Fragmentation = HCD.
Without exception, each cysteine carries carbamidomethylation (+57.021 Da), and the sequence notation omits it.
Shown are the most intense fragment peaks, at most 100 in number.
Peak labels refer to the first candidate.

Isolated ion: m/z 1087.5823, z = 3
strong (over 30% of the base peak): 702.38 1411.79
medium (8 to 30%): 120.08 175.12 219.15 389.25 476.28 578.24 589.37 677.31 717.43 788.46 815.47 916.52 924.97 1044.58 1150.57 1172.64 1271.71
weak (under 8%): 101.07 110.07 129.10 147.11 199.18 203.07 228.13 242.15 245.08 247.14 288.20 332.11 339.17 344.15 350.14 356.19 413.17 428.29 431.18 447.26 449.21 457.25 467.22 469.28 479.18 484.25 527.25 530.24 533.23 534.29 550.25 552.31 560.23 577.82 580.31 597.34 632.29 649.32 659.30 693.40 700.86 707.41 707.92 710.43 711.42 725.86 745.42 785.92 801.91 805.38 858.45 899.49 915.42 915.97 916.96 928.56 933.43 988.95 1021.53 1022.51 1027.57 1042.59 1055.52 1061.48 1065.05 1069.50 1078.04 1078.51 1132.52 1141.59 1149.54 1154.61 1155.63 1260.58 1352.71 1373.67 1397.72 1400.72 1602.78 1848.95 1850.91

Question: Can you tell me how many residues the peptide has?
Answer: 27 amino acid residues.

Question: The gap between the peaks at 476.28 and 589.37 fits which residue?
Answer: That is a gap of 113.09, so it matches leucine or isoleucine (L/I) (residue mass 113.08).

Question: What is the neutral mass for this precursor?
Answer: 3259.725 Da, where the mass equals 3 times (m/z − 1.00728).

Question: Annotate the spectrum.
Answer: 101.07 [imm(Q)], 110.07 [imm(H)], 120.08 [imm(F)], 175.12 [y1], 288.20 [y2], 332.11 [internal SDE], 344.15 [internal DEV], 350.14 [internal FSD], 356.19 [internal VQQ], 389.25 [y3], 431.18 [internal SDEV], 449.21 [internal VFSD], 476.28 [y4], 479.18 [internal FSDE], 484.25 [internal VQQQ], 577.82 [y10-H2O^2], 589.37 [y5], 717.43 [y6], 788.46 [y7], 801.91 [y14^2], 899.49 [y8-NH3], 915.97 [y16-H2O^2], 916.52 [y8], 924.97 [y16^2], 1044.58 [y9], 1172.64 [y10], 1271.71 [y11], 1848.95 [y16]

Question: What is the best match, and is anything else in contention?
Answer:
- YHKEPFLQQLKVFSDEVQQQAQLSTIR - 0.99

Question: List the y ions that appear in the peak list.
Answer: y1, y2, y3, y4, y5, y6, y7, y8, y9, y10, y11, y14 and y16.

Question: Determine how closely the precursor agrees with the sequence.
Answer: Calculated m/z: 1087.5736; error: +8.0 ppm.